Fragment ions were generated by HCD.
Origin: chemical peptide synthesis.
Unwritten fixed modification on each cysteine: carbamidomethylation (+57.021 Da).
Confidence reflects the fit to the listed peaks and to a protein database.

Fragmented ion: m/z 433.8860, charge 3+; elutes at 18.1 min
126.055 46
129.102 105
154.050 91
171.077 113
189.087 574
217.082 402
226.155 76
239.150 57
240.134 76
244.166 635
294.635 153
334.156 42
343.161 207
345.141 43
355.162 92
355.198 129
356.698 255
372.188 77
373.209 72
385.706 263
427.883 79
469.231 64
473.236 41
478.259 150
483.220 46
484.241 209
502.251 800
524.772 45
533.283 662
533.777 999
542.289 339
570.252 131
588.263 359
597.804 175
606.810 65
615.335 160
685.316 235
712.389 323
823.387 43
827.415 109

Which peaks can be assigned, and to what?
244.17 [y2], 373.21 [y3], 502.25 [y4], 615.34 [y5], 712.39 [y6], 356.70 [y6++], 827.42 [y7], 478.26 [y8++], 542.29 [y9++], 606.81 [y10++], 217.08 [b2], 345.14 [b3], 473.24 [b4], 588.26 [b5], 294.64 [b5++], 685.32 [b6], 343.16 [b6++], 129.10 [y1-H2O], 226.16 [y2-H2O], 355.20 [y3-H2O], 484.24 [y4-H2O], 533.28 [y9-H2O++], 533.78 [y9-NH3++], 597.80 [y10-H2O++], 570.25 [b5-H2O], 334.16 [b6-H2O++], 189.09 [a2], 427.88 [p-H2O+++], 372.19 [int QKD], 469.23 [int PLEE]

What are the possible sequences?
SEQKDPLEEPK (prob. 99%)

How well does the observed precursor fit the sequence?
Theory gives m/z 433.8857; the error is then +0.6 ppm.

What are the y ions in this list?
y2, y3, y4, y5, y6, y7, y8, y9 and y10.